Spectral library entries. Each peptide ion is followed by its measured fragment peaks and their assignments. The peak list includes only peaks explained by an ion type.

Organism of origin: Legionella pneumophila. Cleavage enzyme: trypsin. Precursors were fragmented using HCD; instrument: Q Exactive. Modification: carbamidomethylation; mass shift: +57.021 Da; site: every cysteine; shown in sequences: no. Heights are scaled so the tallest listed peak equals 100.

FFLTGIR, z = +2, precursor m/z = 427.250
120.081[100.0] imm. F
158.092[1.8] y1-NH3
175.119[7.2] y1
197.128[1.0] internal-LT-H2O
215.139[1.3] internal-LT
233.165[2.6] internal-FL-CO
261.160[1.3] internal-FL
267.149[48.1] a2
271.176[1.5] y2-NH3
272.160[1.4] internal-LTG
295.144[13.7] b2
328.198[2.6] y3-NH3
344.710[1.0] y6-H2O²⁺
345.224[7.5] y3
429.245[2.4] y4-NH3
446.272[29.3] y4
541.346[4.0] y5-H2O
542.329[2.4] y5-NH3
559.356[73.4] y5
688.415[1.1] y6-H2O
706.425[20.2] y6
Estimated confidence: 99%

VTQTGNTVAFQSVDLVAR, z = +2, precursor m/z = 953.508
101.071[22.7] imm. Q
120.081[8.7] imm. F
173.128[7.3] a2
175.119[16.3] y1
183.113[14.0] b2-H2O
201.123[12.3] b2
212.103[8.9] internal-TQ-H2O
230.113[19.0] internal-TQ
246.156[24.6] y2
311.171[19.4] b3-H2O
329.182[7.0] b3
345.224[13.0] y3
430.229[9.2] b4
458.308[23.9] y4
573.335[17.6] y5
672.404[8.2] y6
684.331[8.0] b7-H2O
702.342[6.3] b7
759.436[30.3] y7
783.401[6.1] b8-H2O
844.441[6.4] y16-H2O²⁺
887.495[25.9] y8
1034.562[49.3] y9
1105.600[100.0] y10
1204.668[36.7] y11
1305.716[19.2] y12
1419.759[10.9] y13
1476.781[18.6] y14
1577.828[13.5] y15
Estimated confidence: 99%